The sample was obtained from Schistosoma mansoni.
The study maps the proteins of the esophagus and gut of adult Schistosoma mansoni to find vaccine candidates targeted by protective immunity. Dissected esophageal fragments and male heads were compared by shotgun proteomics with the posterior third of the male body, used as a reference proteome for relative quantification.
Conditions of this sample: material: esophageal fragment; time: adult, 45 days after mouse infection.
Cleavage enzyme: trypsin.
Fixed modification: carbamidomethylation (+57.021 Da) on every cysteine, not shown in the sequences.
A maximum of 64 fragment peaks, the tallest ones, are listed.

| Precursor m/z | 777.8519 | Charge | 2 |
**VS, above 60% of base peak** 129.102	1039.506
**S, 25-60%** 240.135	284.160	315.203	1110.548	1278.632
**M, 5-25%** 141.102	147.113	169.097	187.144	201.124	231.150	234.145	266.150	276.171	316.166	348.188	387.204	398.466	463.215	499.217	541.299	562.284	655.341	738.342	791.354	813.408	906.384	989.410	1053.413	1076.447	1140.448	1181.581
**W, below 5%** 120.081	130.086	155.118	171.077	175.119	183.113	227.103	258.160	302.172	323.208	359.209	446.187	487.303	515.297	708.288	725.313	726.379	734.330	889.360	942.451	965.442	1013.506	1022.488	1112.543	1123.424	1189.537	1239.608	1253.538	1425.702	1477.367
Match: LSTLSM(ox)DGGDVDNSK 0.99
Calculated monoisotopic mass: 1553.6879 Da
Error: +0.9 ppm
Matched intensity: 36%
Cleavages seen: 12 of 14
Organism: Schistosoma mansoni
Measured neutral mass: 1553.689 Da
Stretches of unproven order: L1-S2, G9-D10
Assigned peaks: 147.113 is y1, 234.145 is y2, 348.188 is y3, 463.215 is y4, 562.284 is y5, 734.330 is y7, 791.354 is y8, 906.384 is y9, 1053.413 is y10, 1140.448 is y11, 1253.538 is y12, 201.124 is b2, 302.172 is b3, 129.102 is y1-H2O, 130.086 is y1-NH3, 446.187 is y4-NH3, 889.360 is y9-NH3, 1076.447 is y11-CH4SO, 1123.424 is y11-NH3, 1189.537 is y12-CH4SO, 183.113 is b2-H2O, 284.160 is b3-H2O